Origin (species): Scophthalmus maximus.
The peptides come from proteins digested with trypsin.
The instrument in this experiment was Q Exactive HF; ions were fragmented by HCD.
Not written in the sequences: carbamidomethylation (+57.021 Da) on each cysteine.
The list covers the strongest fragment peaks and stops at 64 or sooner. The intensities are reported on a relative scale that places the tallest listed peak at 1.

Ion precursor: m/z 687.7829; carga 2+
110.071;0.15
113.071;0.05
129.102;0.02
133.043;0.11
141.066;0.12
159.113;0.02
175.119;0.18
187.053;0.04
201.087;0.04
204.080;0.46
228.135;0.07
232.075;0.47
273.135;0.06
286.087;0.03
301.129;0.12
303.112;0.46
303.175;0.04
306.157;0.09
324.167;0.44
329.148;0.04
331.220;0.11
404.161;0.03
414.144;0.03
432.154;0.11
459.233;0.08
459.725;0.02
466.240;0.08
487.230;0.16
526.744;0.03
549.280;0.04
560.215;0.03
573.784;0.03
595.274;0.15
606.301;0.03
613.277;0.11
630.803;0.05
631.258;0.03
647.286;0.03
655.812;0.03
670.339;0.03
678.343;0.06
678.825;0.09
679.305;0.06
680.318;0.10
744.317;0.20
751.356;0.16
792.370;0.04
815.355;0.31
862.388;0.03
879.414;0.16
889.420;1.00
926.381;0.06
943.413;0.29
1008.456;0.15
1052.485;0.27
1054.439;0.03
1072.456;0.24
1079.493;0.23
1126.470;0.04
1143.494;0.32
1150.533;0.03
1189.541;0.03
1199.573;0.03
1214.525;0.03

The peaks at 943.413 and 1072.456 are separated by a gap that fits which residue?
The gap comes to 129.043. The residue that fits is glutamate (E), residue mass 129.043.

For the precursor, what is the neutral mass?
1373.551 Da, which is the difference m/z − 1.00728 multiplied by 2.

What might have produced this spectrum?
CAAEQAMM(ox)YQR - almost certain

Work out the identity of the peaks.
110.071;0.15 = none
113.071;0.05 = none
129.102;0.02 = none
133.043;0.11 = a1+
141.066;0.12 = none
159.113;0.02 = none
175.119;0.18 = y1+
187.053;0.04 = none
201.087;0.04 = int(AE)
204.080;0.46 = a2+
228.135;0.07 = none
232.075;0.47 = b2+
273.135;0.06 = none
286.087;0.03 = none
301.129;0.12 = none
303.112;0.46 = b3+
303.175;0.04 = y2+
306.157;0.09 = none
324.167;0.44 = none
329.148;0.04 = int(AEQ)
331.220;0.11 = none
404.161;0.03 = a4+
414.144;0.03 = b4-H2O+
432.154;0.11 = b4+
459.233;0.08 = none
459.725;0.02 = none
466.240;0.08 = y3+
487.230;0.16 = none
526.744;0.03 = none
549.280;0.04 = y4-CH4SO+
560.215;0.03 = b5+
573.784;0.03 = none
595.274;0.15 = none
606.301;0.03 = none
613.277;0.11 = y4+
630.803;0.05 = none
631.258;0.03 = none
647.286;0.03 = none
655.812;0.03 = none
670.339;0.03 = none
678.343;0.06 = none
678.825;0.09 = none
679.305;0.06 = none
680.318;0.10 = y5-CH4SO+
744.317;0.20 = y5+
751.356;0.16 = y6-CH4SO+
792.370;0.04 = none
815.355;0.31 = y6+
862.388;0.03 = none
879.414;0.16 = y7-CH4SO+
889.420;1.00 = none
926.381;0.06 = y7-NH3+
943.413;0.29 = y7+
1008.456;0.15 = y8-CH4SO+
1052.485;0.27 = none
1054.439;0.03 = y8-H2O+
1072.456;0.24 = y8+
1079.493;0.23 = y9-CH4SO+
1126.470;0.04 = y9-NH3+
1143.494;0.32 = y9+
1150.533;0.03 = y10-CH4SO+
1189.541;0.03 = none
1199.573;0.03 = none
1214.525;0.03 = y10+

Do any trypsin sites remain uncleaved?
Missed sites: 0.